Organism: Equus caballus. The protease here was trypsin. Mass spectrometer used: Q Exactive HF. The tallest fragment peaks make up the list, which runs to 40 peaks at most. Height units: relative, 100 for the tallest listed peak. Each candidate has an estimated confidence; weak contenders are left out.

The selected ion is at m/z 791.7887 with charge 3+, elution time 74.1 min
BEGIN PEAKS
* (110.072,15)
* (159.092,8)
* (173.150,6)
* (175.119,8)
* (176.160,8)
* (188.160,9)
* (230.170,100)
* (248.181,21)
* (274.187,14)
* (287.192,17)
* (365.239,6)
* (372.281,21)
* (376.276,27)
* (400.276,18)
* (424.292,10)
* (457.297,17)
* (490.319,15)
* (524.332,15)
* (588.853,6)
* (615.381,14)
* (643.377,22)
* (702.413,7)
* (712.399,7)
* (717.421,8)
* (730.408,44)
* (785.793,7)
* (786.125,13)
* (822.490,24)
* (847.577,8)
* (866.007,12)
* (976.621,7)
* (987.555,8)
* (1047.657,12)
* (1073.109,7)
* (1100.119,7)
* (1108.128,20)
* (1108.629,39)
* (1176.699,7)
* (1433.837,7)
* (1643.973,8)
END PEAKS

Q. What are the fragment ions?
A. {"y1": 376.276, "y2": 490.319, "y3": 847.577, "y3 2+": 424.292, "y4": 976.621, "y5": 1047.657, "y5 2+": 524.332, "y6": 1176.699, "y6 2+": 588.853, "y9": 1433.837, "y9 2+": 717.421, "y11": 1643.973, "y11 2+": 822.490, "y12 2+": 866.007, "y14 2+": 987.555, "b1": 287.192, "b2": 400.276, "b3": 457.297, "b4": 643.377, "b5": 730.408, "b5-H2O": 712.399, "a2": 372.281, "a4": 615.381, "a5": 702.413, "precursor-H2O 3+": 785.793, "precursor-NH3 3+": 786.125, "Imm-W": 159.092, "cleaved tag": 230.170}

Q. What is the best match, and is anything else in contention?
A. (tmt)-GIGWSPLGSLEAEK(tmt)NK(tmt)
Confidence in the match: secure, 99%
Close rivals: none

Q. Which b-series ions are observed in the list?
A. b1, b2, b3, b4 and b5.

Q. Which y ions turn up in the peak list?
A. y1, y2, y3, y4, y5, y6, y9, y11, y12 and y14.

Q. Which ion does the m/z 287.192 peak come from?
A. The ion observed at m/z 287.192 is b1. It represents the first residue (G), charge 1+.